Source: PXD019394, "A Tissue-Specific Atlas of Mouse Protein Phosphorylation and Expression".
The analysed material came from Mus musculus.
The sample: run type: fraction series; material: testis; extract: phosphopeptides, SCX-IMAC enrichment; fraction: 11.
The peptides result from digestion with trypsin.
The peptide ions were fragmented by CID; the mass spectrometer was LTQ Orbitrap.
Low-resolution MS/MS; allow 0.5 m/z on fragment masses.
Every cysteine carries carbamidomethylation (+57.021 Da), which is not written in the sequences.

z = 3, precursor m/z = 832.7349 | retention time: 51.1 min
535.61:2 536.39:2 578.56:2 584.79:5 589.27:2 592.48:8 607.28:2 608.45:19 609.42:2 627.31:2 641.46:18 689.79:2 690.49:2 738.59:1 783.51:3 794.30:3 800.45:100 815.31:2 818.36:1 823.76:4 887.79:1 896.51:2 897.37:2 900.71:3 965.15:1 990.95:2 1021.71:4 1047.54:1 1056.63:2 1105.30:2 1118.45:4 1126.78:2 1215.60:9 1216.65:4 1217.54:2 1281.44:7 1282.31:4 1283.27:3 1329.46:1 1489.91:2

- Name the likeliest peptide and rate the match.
  RMS(ph)LEGREELPPSVLDEMSLK
Assignment confidence: 99%
Also possible: none in contention

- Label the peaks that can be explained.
  535.61 b9-H3PO4^2
584.79 b9^2
592.48 b10-H3PO4^2 or b15^3
607.28 y5
608.45 y11^2
641.46 b10^2
794.30 y14^2
800.45 p-H3PO4^3
900.71 y16^2
1118.45 y10
1215.60 y11
1216.65 y11 isotope
1281.44 b10
1282.31 b10 isotope

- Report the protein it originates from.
  Caspase-8 (Casp8, O89110), residues 186 to 206.